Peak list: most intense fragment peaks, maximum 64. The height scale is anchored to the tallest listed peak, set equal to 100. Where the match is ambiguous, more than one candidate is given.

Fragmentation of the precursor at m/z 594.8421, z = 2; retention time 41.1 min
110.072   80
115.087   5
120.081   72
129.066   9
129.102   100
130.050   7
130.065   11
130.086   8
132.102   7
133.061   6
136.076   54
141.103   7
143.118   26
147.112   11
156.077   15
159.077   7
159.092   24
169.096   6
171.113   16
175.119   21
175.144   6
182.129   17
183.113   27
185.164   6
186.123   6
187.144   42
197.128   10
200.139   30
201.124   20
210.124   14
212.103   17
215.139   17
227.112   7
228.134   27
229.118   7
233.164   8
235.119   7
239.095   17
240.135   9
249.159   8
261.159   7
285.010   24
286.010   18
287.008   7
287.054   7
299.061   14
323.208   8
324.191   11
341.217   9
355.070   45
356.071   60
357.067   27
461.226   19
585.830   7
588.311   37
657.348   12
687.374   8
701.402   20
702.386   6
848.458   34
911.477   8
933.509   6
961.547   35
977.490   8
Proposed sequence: QVIFLGQVER, 98%
Modified residues: none
Elemental formula: C54H89N15O15
Backbone bonds with an ion: 4 of 9
Observed mass: 1187.670 Da
Matched peaks:
110.072   80 [?]
115.087   5 [?]
120.081   72 [F immonium]
129.066   9 [?]
129.102   100 [?]
130.050   7 [?]
130.065   11 [?]
130.086   8 [?]
132.102   7 [?]
133.061   6 [?]
136.076   54 [?]
141.103   7 [?]
143.118   26 [?]
147.112   11 [?]
156.077   15 [?]
159.077   7 [?]
159.092   24 [?]
169.096   6 [?]
171.113   16 [?]
175.119   21 [y1]
175.144   6 [?]
182.129   17 [?]
183.113   27 [?]
185.164   6 [?]
186.123   6 [?]
187.144   42 [?]
197.128   10 [?]
200.139   30 [a2]
201.124   20 [?]
210.124   14 [b2-H2O]
212.103   17 [?]
215.139   17 [?]
227.112   7 [?]
228.134   27 [b2]
229.118   7 [?]
233.164   8 [?]
235.119   7 [?]
239.095   17 [?]
240.135   9 [?]
249.159   8 [?]
261.159   7 [?]
285.010   24 [?]
286.010   18 [?]
287.008   7 [?]
287.054   7 [?]
299.061   14 [?]
323.208   8 [b3-H2O]
324.191   11 [b3-NH3]
341.217   9 [b3]
355.070   45 [?]
356.071   60 [?]
357.067   27 [?]
461.226   19 [?]
585.830   7 [precursor-H2O^2]
588.311   37 [y5]
657.348   12 [?]
687.374   8 [?]
701.402   20 [?]
702.386   6 [?]
848.458   34 [y7]
911.477   8 [?]
933.509   6 [?]
961.547   35 [y8]
977.490   8 [?]

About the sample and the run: Protease used: trypsin. Measured on Q Exactive (HCD).